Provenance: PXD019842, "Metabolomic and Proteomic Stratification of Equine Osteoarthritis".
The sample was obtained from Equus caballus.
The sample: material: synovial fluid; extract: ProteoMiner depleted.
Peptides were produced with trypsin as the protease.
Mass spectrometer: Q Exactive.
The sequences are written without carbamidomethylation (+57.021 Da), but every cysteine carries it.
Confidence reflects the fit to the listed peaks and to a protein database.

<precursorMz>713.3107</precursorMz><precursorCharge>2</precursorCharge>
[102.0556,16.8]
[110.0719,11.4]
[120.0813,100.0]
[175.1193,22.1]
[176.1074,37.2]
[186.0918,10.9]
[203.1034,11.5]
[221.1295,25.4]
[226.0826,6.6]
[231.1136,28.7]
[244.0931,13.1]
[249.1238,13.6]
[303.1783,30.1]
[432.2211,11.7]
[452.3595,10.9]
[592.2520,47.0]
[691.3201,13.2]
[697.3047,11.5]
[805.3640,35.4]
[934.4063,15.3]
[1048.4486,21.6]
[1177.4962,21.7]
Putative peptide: FTENENVCEQR
Probability correct: 0.99
Mods: only the fixed ones
Formula: C57H88N18O23S
Monoisotopic mass: 1424.5990 Da
Matched intensity: 82%
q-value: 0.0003
Source protein: Afamin (AFM, F7B3I5)
Species: Equus caballus
Precursor neutral mass: 1424.607 Da
Fragment assignments: 120.0813: immonium F; 592.2520: y4; 805.3640: y6; 303.1783: y2; 231.1136: b2-H2O; 221.1295: a2; 175.1193: y1; 1177.4962: y9; 1048.4486: y8; 102.0556: immonium E; 934.4063: y7; 249.1238: b2; 691.3201: y5; 244.0931: int EN; 432.2211: y3; 226.0826: int EN-H2O